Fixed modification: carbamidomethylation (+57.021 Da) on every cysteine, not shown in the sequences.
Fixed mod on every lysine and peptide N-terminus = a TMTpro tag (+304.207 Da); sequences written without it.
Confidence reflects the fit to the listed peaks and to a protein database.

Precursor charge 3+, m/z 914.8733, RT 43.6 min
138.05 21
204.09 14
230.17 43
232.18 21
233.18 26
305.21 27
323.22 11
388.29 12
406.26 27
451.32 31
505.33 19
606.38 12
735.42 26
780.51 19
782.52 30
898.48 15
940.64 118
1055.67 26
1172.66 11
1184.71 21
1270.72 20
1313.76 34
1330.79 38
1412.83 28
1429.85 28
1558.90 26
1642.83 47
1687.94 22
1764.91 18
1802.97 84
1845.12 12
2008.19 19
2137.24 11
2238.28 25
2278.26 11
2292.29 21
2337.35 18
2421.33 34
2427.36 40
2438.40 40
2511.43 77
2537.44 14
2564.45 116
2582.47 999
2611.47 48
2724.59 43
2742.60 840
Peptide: TVTEYKVEEDGKK 99%
Theoretical neutral mass: 2741.5957 Da | Mass error: +0.9 ppm | Protein's organism: Rattus norvegicus | Precursor neutral mass: 2741.598 Da
Fragment matches:
451.32: y1
940.64: y3
1055.67: y4
1184.71: y5
1313.76: y6
1412.83: y7
1845.12: y8
2008.19: y9
2137.24: y10
2238.28: y11
2337.35: y12
406.26: b1
505.33: b2
606.38: b3
735.42: b4
898.48: b5
1330.79: b6
1429.85: b7
1558.90: b8
1687.94: b9
1802.97: b10
2292.29: b12
2742.60: precursor
305.21: intact tag

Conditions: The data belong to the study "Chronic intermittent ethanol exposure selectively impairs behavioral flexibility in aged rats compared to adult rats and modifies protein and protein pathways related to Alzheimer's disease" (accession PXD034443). The sample is from Rattus norvegicus. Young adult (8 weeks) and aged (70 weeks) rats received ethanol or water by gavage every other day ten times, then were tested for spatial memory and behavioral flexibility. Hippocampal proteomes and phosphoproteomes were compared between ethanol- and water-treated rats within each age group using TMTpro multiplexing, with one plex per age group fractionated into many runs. Experimental condition: material: hippocampus; time: aged (70 weeks old at start); tmt mix: ethanol gavage and water gavage rats; fraction: 3. Proteins were proteolysed with trypsin. Data acquired on Q Exactive HF.